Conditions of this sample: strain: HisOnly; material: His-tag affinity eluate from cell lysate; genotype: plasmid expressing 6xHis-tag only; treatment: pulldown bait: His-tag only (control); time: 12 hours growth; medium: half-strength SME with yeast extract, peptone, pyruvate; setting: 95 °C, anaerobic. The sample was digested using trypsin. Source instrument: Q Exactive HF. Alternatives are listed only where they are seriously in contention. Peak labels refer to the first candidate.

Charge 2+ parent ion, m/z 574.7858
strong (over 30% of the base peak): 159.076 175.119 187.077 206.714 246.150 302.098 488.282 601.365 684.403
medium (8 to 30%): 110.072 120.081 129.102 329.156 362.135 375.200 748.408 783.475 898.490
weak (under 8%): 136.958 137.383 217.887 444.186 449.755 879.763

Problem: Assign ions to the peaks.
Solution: 159.076 a2, 175.119 y1, 302.098 b3, 375.200 y3, 488.282 y4, 601.365 y5, 684.403 y6-CH4SO, 748.408 y6, 783.475 y7-CH4SO

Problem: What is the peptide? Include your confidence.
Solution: DADVM[Oxidation]ILEAR
Confidence: 99%

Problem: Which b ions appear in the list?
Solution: b3.

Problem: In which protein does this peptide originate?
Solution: Zinc finger ZPR1-type domain-containing protein (PFDSM3638_05325, A0A5C0XPW8), residues 55 to 64.